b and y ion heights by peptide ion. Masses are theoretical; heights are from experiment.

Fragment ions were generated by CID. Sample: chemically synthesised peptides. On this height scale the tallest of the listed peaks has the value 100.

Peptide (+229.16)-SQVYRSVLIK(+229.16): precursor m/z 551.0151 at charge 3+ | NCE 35
188.64	3	y1++
301.73	1	y3++
317.20	7	b1+
376.28	100	y1+
432.25	90	b5++
445.26	26	b2+
472.83	7	y6++
475.77	22	b6++
489.36	99	y2+
525.30	22	b7++
544.33	49	b3+
554.36	1	y7++
581.84	31	b8++
602.44	83	y3+
603.89	34	y8++
638.38	55	b9++
667.92	19	y9++
701.51	28	y4+
707.39	31	b4+
788.54	59	y5+
863.49	2	b5+
944.65	3	y6+
950.53	2	b6+
1049.59	3	b7+
1162.68	5	b8+
1275.76	6	b9+

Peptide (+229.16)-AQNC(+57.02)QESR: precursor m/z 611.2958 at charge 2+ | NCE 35
262.15	73	y2+
301.21	12	b1+
429.27	34	b2+
543.31	16	b3+
679.28	2	y5+
703.34	12	b4+
793.33	32	y6+
831.40	22	b5+
921.38	24	y7+
960.44	100	b6+
1047.47	43	b7+

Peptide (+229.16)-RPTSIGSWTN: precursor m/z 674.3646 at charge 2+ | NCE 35
234.11	7	y2+
386.27	17	b1+
392.75	4	b5++
420.19	2	y3+
421.26	4	b6++
464.77	15	b7++
483.32	1	b2+
507.22	1	y4+
557.81	57	b8++
564.24	2	y5+
584.37	3	b3+
608.34	100	b9++
764.36	2	y7+
784.49	12	b5+
841.51	9	b6+
865.41	1	y8+
928.54	17	b7+
962.46	9	y9+
1114.62	18	b8+
1215.67	4	b9+

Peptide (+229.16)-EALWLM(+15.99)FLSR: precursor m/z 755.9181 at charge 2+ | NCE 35
262.15	6	y2+
359.21	68	b1+
375.24	8	y3+
430.25	73	b2+
484.75	1	y7++
522.30	28	y4+
541.30	4	y8++
543.33	100	b3+
576.82	1	y9++
669.34	18	y5+
729.41	79	b4+
782.42	21	y6+
842.50	75	b5+
968.50	42	y7+
989.53	34	b6+
1081.59	22	y8+
1136.60	19	b7+
1152.62	36	y9+
1249.69	15	b8+
1336.72	13	b9+

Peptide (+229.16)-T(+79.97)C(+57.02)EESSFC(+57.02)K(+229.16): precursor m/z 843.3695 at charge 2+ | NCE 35
376.28	40	y1+
411.18	38	b1+
429.22	1	y5++
536.31	33	y2+
571.21	8	b2+
638.28	1	y8++
683.37	34	y3+
700.26	45	b3+
770.41	41	y4+
829.30	55	b4+
857.44	76	y5+
916.33	9	b5+
986.48	58	y6+
1115.52	29	y7+
1150.43	10	b7+
1275.55	100	y8+
1310.46	14	b8+

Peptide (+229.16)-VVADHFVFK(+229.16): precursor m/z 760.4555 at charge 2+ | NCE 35
329.24	16	b1+
376.28	15	y1+
428.31	15	b2+
453.77	2	y5++
499.34	12	b3+
523.34	31	y2+
596.34	7	y8++
614.37	100	b4+
622.41	25	y3+
751.43	30	b5+
769.48	15	y4+
898.50	14	b6+
906.54	86	y5+
997.57	18	b7+
1021.57	13	y6+
1092.60	16	y7+
1144.64	10	b8+
1191.67	20	y8+

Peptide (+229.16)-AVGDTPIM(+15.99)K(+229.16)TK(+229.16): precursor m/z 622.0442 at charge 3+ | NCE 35
572.32	100	b4+
646.90	100	y7++
673.37	17	b5+
782.46	17	y10++

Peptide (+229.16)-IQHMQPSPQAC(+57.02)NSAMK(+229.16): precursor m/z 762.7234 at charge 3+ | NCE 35
304.69	5	b3++
343.25	4	b1+
370.21	8	b4++
376.28	20	y1+
434.24	37	b5++
470.23	3	y6++
471.31	10	b2+
482.77	4	b6++
505.75	2	y7++
507.32	33	y2+
526.28	27	b7++
574.81	2	b8++
578.35	30	y3+
608.37	26	b3+
618.31	100	y9++
638.84	46	b9++
661.82	6	y10++
665.39	35	y4+
674.36	55	b10++
710.35	93	y11++
739.41	31	b4+
754.37	16	b11++
774.38	2	y12++
779.43	32	y5+
811.39	29	b12++
839.90	10	y13++
854.91	27	b13++
867.47	96	b5+
890.43	10	b14++
908.43	3	y14++
939.46	36	y6+
955.95	26	b15++
964.52	2	b6+
1010.50	33	y7+
1051.56	41	b7+
1138.55	3	y8+
1148.61	2	b8+
1235.61	19	y9+
1276.67	2	b9+
1322.64	3	y10+
1347.70	3	b10+
1419.69	9	y11+

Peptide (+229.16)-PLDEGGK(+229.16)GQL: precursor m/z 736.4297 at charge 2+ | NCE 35
440.31	10	b2+
555.33	100	b3+
573.32	1	y9++
578.34	19	b7++
606.85	9	b8++
670.88	34	b9++
674.44	4	y4+
684.38	18	b4+
741.40	3	b5+
788.48	25	y6+
798.42	3	b6+
917.53	84	y7+
1032.55	15	y8+
1145.64	4	y9+
1155.68	1	b7+